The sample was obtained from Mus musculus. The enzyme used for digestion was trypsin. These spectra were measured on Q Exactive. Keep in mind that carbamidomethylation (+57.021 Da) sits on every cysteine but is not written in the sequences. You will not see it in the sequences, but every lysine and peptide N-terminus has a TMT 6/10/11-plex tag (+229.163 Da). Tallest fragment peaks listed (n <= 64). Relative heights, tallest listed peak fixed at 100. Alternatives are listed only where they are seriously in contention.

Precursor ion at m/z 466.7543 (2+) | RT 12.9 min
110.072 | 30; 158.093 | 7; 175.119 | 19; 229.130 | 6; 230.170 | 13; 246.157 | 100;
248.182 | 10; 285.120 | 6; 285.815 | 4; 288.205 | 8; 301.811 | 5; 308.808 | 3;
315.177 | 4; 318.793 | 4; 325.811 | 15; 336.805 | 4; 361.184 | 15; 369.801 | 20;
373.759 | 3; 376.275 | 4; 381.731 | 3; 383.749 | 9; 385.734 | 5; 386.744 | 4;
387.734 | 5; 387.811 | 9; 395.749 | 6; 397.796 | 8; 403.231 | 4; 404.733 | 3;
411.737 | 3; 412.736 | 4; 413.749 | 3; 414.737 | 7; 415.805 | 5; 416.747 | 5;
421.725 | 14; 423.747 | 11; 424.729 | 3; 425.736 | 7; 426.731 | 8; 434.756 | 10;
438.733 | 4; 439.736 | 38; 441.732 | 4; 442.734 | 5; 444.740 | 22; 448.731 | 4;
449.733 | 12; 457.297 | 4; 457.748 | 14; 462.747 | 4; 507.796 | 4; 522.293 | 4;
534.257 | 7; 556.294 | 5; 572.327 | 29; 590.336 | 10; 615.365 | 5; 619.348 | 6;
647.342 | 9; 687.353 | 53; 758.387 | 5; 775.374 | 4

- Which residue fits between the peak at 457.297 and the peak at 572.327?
  The residue matching the gap of 115.030 is aspartate (D), residue mass 115.027.

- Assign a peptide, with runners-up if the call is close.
  GGLDN[+0.9840]AR, 0.95

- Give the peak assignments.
  * 158.093 = y1-NH3
* 175.119 = y1
* 229.130 = y2-NH3
* 230.170 = intact tag
* 246.157 = y2
* 361.184 = y3
* 457.297 = b3
* 457.748 = prec-H2O 2+
* 572.327 = b4
* 687.353 = b5
* 758.387 = b6

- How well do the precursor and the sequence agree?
  From the calculated m/z, 466.7536, an error of +1.6 ppm follows.

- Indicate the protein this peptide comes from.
  Glutamine synthetase (Glul, P15105), residues 292 to 298.

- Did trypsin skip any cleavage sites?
  It has none.

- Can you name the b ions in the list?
  b3, b4, b5 and b6.